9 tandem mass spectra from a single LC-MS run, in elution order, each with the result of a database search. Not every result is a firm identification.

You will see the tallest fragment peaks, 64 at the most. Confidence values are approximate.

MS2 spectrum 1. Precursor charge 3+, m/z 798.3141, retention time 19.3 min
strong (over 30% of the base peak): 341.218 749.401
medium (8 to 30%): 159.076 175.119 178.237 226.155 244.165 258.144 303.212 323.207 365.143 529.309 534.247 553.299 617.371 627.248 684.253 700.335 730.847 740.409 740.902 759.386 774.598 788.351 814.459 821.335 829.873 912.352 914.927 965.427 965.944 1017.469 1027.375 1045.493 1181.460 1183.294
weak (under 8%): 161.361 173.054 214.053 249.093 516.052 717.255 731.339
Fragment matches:
244.165: y2 +PK
341.218: y3 +P
553.299: y5 +PD
821.335: y7 +T[+79.9663]S
1181.460: y11
159.076: b2 +TG
627.248: b6
684.253: b7 +G
912.352: b9 +PM
1027.375: b10 +D
226.155: y2-H2O
323.207: y3-H2O
Interpretation: TGSEHN[+0.9840]GPMDGQSGSET[+79.9663]SPDPPK - 0.90

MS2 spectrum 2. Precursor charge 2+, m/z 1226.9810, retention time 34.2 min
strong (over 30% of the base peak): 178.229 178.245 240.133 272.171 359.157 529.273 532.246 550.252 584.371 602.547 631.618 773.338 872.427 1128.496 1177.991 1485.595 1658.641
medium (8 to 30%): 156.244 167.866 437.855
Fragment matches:
272.171: y2 +PR
529.273: y4 +QE
773.338: y6 +ED
550.252: b4
1485.595: y13-H3PO4
532.246: b4-H2O
Interpretation: YEKEFGDGS[+79.9663]DENEVEDQEPR via the M+1 peak - 0.90

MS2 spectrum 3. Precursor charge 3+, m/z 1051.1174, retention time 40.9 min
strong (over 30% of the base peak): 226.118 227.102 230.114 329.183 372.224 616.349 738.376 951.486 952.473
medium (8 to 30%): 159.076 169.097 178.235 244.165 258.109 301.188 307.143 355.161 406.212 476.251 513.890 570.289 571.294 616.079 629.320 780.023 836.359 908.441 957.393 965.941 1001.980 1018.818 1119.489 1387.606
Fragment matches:
372.224: y3 +PQK
836.359: y7
159.076: b2 +SA
230.114: b3 +A
329.183: b4 +V
908.441: b9
570.289: y5-H3PO4
738.376: y7-H3PO4
301.188: a4
571.294: y5-H3PO4 M+1
Interpretation: SAAVLEEHAQEDTAQETHLSS[+79.9663]PAES[+79.9663]PQK via the M+1 peak - 0.60; or SAAVLEEHAQEDTAQETHLS[+79.9663]SPAES[+79.9663]PQK via the M+1 peak - 0.15; or SAAVLEEHAQEDTAQET[+79.9663]HLSSPAES[+79.9663]PQK via the M+1 peak - 0.10
The fragments leave the site open.

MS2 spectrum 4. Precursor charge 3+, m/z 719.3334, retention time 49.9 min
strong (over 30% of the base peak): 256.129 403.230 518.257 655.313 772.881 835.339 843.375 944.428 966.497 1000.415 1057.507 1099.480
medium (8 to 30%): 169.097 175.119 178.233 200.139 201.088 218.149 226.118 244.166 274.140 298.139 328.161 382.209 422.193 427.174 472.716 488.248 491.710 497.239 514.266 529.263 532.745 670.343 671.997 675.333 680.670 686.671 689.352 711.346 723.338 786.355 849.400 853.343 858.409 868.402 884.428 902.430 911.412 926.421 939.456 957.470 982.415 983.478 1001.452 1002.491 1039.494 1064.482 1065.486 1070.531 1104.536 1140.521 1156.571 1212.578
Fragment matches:
218.149: y2 +AK
403.230: y4 +GQ
518.257: y5 +N[+0.9840]
655.313: y6 +H
328.161: y6 2+
786.355: y7 +M
843.375: y8 +G
422.193: y8 2+
944.428: y9 +T
472.716: y9 2+
1057.507: y10 +L
529.263: y10 2+
1156.571: y11 +V
772.881: y15 2+
853.343: b8
427.174: b8 2+
1000.415: b9 +F
1099.480: b10 +V
1212.578: b11 +L
200.139: y2-H2O
926.421: y9-H2O
1039.494: y10-H2O
514.266: b5-H3PO4
835.339: b8-H2O
902.430: b9-H3PO4
982.415: b9-H2O
491.710: b9-H2O 2+
686.671: precursor-H3PO4 3+
488.248: internal-PGSFV
Interpretation: KST[+79.9663]TNPGSFVLTGMHN[+0.9840]GQAK - 0.40

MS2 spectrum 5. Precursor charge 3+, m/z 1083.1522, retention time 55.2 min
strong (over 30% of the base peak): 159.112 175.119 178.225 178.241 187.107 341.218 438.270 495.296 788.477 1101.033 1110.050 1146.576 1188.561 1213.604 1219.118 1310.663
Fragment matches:
341.218: y3 +PPK
438.270: y4 +P
495.296: y5 +G
1213.604: y13
1310.663: y14 +P
187.107: b2 +SV
1110.050: y23-H3PO4 2+
159.112: a2
Interpretation: SVFSNGYSSPGMRPDVSS[+79.9663]PPSSSSTATGPPPK via the M+2 peak - 0.45; or SVFSNGYSSPGMRPDVS[+79.9663]SPPSSSSTATGPPPK via the M+2 peak - 0.05
The fragments leave the site open.

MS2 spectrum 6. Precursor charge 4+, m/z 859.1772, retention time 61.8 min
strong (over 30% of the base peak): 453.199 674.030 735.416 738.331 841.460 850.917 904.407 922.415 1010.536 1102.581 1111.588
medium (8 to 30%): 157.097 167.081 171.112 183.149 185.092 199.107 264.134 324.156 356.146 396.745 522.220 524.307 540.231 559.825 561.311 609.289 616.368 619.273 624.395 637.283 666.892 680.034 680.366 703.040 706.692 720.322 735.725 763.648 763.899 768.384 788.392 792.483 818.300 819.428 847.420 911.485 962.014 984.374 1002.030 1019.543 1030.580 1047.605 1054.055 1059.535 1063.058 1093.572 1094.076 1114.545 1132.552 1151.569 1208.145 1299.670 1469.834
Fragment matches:
624.395: y5
792.483: y7 +PA
396.745: y7 2+
1047.605: y10 +PAS
524.307: y10 2+
559.825: y11 2+ +A
616.368: y12 2+ +L
666.892: y13 2+ +T
1469.834: y14 +H
735.416: y14 2+
841.460: y16 2+ +PN[+0.9840]
561.311: y16 3+
1059.535: y20 2+
706.692: y20 3+
1151.569: y22 2+ +PS
199.107: b2 +TP
609.289: b6
738.331: b7 +E
922.415: b9 +PS
1132.552: b11 +PL
1030.580: y10-NH3
911.485: y18-H2O 2+
962.014: y19-H3PO4 2+
1010.536: y20-H3PO4 2+
1054.055: y21-H3PO4 2+
1102.581: y22-H3PO4 2+
720.322: b7-H2O
904.407: b9-H2O
1114.545: b11-H2O
171.112: a2
157.097: internal-PS-CO
167.081: internal-PS-H2O
185.092: internal-PS
324.156: internal-PPE
356.146: internal-PEE
453.199: internal-PPEE
540.231: internal-PEEPS
637.283: internal-PSPPEE
Interpretation: TPSPPEEPSPLPSPT[+79.9663]ASPN[+0.9840]HTLAPASPAPVRPR - 0.90

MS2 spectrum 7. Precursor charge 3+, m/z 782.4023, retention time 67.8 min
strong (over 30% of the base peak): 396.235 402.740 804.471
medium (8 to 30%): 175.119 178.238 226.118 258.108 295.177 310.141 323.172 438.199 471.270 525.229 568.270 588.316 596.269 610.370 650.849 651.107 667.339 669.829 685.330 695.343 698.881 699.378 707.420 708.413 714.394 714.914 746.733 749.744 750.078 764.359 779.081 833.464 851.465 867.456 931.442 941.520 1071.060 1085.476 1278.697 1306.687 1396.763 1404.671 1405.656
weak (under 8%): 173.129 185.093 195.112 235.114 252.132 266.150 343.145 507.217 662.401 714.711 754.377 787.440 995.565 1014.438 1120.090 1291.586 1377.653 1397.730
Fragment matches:
175.119: y1 +R
610.370: y6
707.420: y7 +P
804.471: y8 +P
402.740: y8 2+
471.270: y9 2+ +H
1396.763: y14
698.881: y14 2+
1291.586: b13
1404.671: b14 +L
787.440: y8-NH3
396.235: b4-H3PO4
851.465: b9-H3PO4
931.442: b9-H2O
1306.687: b14-H3PO4
749.744: precursor-H3PO4 3+
195.112: internal-PP
252.132: internal-PPG
343.145: internal-PGMG
699.378: y14 2+ M+1
750.078: precursor-H3PO4 3+ M+1
Interpretation: RLGS[+79.9663]PATSVPGMGLHPPGPPLAR - 0.80; or RLGSPAT[+79.9663]SVPGMGLHPPGPPLAR - 0.05
The fragments leave the site open.

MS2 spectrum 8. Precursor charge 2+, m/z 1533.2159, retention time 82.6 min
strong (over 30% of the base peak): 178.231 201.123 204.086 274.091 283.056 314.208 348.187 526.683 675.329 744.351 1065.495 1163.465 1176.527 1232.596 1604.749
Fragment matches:
348.187: y3 +NSK
675.329: y6 +PTE
1163.465: y10
201.123: b2 +SL
314.208: b3 +L
744.351: y7-H3PO4
1065.495: y10-H3PO4
Interpretation: SLLLADSNGYTNLPDVVQPSHS[+79.9663]PTENSK via the M+2 peak - 0.50

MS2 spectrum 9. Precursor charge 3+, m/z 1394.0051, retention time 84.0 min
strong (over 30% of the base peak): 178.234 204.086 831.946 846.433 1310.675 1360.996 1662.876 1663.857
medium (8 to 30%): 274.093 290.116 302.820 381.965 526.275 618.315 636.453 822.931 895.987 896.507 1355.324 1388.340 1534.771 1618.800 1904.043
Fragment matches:
618.315: y5
846.433: y7 +ID
1310.675: y11
1662.876: y15
831.946: y15 2+
895.987: y16 2+ +K
1904.043: y17 +L
822.931: y15-H2O 2+
290.116: b3-H2O
1360.996: precursor-H3PO4 3+
Interpretation: GSYMEVEDNRS[+79.9663]QVETEDLILKPGVVHVIDIDRGEEK via the M+1 peak - 0.20; or GS[+79.9663]YMEVEDNRSQVETEDLILKPGVVHVIDIDRGEEK via the M+1 peak - 0.20; or GSYMEVEDNRSQVET[+79.9663]EDLILKPGVVHVIDIDRGEEK via the M+1 peak - 0.10
The fragments leave the site open.

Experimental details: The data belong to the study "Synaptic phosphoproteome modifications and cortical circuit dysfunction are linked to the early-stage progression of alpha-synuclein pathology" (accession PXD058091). The sample analysed here came from Mus musculus. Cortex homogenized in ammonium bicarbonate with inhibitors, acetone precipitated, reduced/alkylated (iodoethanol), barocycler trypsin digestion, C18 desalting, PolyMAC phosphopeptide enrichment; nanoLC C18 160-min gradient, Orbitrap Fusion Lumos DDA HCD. The sample: strain: C57; material: sensorimotor cortex homogenate; treatment: alpha-synuclein preformed fibrils; time: 3 months post-injection; extract: phosphopeptide enrichment (PolyMAC). For digestion, trypsin was used. For these measurements the instrument was Orbitrap Fusion Lumos and fragmentation was done by HCD.